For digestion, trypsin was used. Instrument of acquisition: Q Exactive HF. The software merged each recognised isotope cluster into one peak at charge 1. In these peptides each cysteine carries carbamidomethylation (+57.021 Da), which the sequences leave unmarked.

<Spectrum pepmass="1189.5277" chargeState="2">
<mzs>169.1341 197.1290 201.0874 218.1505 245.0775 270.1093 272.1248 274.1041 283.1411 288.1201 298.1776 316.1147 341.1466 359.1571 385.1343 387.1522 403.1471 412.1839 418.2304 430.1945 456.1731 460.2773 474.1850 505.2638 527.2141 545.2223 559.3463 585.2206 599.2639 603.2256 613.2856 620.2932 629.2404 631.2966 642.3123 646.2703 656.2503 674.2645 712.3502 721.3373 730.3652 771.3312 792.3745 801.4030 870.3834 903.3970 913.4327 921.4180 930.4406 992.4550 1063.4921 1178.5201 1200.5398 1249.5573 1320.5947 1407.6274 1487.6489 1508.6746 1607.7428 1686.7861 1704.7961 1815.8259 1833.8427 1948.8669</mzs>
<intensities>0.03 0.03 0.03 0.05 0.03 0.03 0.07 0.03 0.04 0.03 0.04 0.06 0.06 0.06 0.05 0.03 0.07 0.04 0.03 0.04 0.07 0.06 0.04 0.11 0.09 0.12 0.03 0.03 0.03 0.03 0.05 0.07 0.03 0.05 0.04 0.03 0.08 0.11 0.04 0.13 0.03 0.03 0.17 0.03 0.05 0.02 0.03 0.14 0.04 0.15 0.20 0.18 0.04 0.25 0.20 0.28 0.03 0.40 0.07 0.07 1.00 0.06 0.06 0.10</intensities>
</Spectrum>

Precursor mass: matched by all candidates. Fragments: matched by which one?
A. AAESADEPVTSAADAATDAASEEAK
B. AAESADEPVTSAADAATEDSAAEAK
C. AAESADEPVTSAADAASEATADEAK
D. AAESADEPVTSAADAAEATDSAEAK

Selected: D, AAESADEPVTSAADAAEATDSAEAK. How many b and y ions does each candidate match? 20 for A, 21 for B, 20 for C and 25 for D.

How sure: 0.99
Peak assignments: 218.1505 is y2, 418.2304 is y4, 505.2638 is y5, 620.2932 is y6, 721.3373 is y7, 792.3745 is y8, 921.4180 is y9, 992.4550 is y10, 1063.4921 is y11, 1178.5201 is y12, 1249.5573 is y13, 1320.5947 is y14, 1407.6274 is y15, 1508.6746 is y16, 1607.7428 is y17, 1704.7961 is y18, 1833.8427 is y19, 1948.8669 is y20, 272.1248 is b3, 359.1571 is b4, 430.1945 is b5, 545.2223 is b6, 674.2645 is b7, 870.3834 is b9, 1200.5398 is b13, 1686.7861 is y18-H2O, 1815.8259 is y19-H2O, 341.1466 is b4-H2O, 412.1839 is b5-H2O, 527.2141 is b6-H2O, 656.2503 is b7-H2O, 646.2703 is a7, 169.1341 is internal PV-CO, 197.1290 is internal PV, 201.0874 is internal AE, 245.0775 is internal DE, 270.1093 is internal AES-H2O, 274.1041 is internal SAD, 288.1201 is internal AES, 298.1776 is internal PVT, 316.1147 is internal ADE, 387.1522 is internal DAAE, 403.1471 is internal ESAD